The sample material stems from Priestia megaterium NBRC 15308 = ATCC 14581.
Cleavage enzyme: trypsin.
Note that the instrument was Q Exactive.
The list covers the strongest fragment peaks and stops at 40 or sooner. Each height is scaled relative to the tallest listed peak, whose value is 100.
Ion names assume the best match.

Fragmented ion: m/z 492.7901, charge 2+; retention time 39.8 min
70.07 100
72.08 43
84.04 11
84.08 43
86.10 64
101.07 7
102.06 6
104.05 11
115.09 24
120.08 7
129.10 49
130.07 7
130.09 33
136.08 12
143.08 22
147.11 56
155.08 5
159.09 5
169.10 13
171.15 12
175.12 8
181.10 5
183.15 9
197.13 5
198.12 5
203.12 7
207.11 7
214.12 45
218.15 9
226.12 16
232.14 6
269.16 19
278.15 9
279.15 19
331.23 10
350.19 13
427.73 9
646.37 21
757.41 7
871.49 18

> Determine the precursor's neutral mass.
Using (m/z − 1.00728) × 2, the mass is 983.566 Da.

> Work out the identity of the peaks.
70.07 (imm(P)), 84.04 (imm(Q-NH3)), 84.08 (imm(K-NH3)), 86.10 (imm(L/I)), 101.07 (imm(Q)), 129.10 (y1-H2O), 130.09 (y1-NH3), 147.11 (y1), 183.15 (a2), 198.12 (PQ-CO internal), 218.15 (y2), 226.12 (PQ internal), 331.23 (y3), 427.73 (y8-NH3++), 646.37 (y6), 757.41 (y7-NH3), 871.49 (y8)

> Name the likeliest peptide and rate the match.
IPQSLDLAK 99%

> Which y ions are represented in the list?
y1, y2, y3, y6 and y8.

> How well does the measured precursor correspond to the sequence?
The calculated m/z comes out at 492.7898, for an error of +0.5 ppm.